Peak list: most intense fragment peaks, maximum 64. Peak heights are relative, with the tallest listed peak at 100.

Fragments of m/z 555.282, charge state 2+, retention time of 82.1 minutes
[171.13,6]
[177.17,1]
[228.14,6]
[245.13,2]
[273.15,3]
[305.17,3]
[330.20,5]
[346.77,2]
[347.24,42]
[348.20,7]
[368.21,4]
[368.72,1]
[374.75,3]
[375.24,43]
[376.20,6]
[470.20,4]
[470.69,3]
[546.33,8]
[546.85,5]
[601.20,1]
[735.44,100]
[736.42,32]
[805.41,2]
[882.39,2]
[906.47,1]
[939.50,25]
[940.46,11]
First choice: GIGFPEGFTGK
Reliability: near certain, 99%
Explained intensity: 89%
Bonds covered: 5 of 10
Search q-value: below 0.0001
Precursor neutral mass: 1108.549 Da
Stretches of unproven order: G1-I2, P5-F8, G10-K11
Ion assignments:
| m/z | ion |
|---|---|
| 305.17 | y3 |
| 735.44 | y7 |
| 368.21 | y7++ |
| 939.50 | y9 |
| 470.20 | y9++ |
| 171.13 | b2 |
| 228.14 | b3 |
| 375.24 | b4 |
| 805.41 | b8 |
| 906.47 | b9 |
| 347.24 | a4 |
| 546.33 | parent-H2O++ |
| 376.20 | b4 M+1 |
| 736.42 | y7 M+1 |
| 940.46 | y9 M+1 |

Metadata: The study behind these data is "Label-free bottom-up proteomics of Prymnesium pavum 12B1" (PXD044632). Origin (species): Prymnesium parvum. Recorded for this sample: strain: 12B1; material: lyophilized cell pellet; extract: tryptic peptides (urea/SDS lysate). The peptides come from proteins digested with trypsin. Spectra from Orbitrap Fusion, fragmentation method CID. MS2 resolution: low (0.5 m/z tolerance).